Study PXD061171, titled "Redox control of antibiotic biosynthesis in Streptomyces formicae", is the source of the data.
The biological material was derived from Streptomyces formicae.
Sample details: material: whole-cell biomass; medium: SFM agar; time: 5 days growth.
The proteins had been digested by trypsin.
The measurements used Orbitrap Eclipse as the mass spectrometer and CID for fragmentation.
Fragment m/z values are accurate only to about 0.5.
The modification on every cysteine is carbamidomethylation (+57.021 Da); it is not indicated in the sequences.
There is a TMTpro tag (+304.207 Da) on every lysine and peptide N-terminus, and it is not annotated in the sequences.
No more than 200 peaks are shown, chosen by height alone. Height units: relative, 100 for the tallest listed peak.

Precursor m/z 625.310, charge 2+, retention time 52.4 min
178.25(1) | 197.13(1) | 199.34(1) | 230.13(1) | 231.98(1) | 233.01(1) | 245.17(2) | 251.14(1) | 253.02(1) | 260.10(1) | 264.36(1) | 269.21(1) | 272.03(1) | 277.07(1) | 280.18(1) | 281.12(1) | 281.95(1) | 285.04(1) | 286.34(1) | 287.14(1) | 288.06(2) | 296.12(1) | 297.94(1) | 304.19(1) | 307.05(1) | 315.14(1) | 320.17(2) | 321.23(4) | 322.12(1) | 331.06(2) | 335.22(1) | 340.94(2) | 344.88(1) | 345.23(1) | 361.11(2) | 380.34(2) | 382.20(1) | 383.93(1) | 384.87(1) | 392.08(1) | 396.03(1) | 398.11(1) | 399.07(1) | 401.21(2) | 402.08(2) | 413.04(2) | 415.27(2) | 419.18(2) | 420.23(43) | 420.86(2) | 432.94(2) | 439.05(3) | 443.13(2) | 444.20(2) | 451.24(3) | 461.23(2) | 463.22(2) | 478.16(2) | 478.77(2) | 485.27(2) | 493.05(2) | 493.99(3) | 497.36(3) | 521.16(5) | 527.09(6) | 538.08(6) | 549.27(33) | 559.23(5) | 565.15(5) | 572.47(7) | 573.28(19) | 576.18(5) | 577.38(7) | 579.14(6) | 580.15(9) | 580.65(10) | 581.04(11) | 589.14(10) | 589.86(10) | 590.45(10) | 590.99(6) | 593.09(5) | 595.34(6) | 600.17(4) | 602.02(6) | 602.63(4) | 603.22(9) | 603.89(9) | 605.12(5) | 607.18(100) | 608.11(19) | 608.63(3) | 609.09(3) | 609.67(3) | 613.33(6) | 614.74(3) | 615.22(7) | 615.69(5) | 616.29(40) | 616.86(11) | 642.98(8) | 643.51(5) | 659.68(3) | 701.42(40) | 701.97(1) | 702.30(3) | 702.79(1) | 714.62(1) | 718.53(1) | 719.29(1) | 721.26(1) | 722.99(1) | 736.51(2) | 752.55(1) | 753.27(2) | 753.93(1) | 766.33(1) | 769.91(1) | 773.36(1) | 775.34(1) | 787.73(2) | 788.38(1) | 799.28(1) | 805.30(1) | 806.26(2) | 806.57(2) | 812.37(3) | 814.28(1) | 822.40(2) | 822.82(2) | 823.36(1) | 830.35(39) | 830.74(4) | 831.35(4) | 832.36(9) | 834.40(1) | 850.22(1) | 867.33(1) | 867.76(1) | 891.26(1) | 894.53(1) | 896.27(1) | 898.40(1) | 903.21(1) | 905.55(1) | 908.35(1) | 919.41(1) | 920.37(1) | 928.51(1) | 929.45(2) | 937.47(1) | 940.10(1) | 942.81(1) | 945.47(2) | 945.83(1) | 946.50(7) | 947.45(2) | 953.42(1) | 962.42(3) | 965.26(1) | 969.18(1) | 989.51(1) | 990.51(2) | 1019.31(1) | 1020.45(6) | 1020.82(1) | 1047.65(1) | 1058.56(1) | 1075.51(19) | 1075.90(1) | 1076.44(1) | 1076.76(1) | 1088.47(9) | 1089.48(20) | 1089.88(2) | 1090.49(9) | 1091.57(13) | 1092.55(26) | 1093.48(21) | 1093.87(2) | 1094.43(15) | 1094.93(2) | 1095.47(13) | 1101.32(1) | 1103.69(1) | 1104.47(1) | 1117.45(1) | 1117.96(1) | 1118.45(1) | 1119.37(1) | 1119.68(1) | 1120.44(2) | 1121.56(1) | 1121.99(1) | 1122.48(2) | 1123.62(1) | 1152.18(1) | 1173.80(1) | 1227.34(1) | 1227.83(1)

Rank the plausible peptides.
DEPWNER
Confidence: 99%

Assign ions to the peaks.
701.42: y5
830.35: y6
420.23: b1
549.27: b2
832.36: b4
946.50: b5
1075.51: b6
401.21: y3-NH3
812.37: y6-H2O
616.29: p-H2O^2
947.45: b5+i

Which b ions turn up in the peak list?
b1, b2, b4, b5 and b6.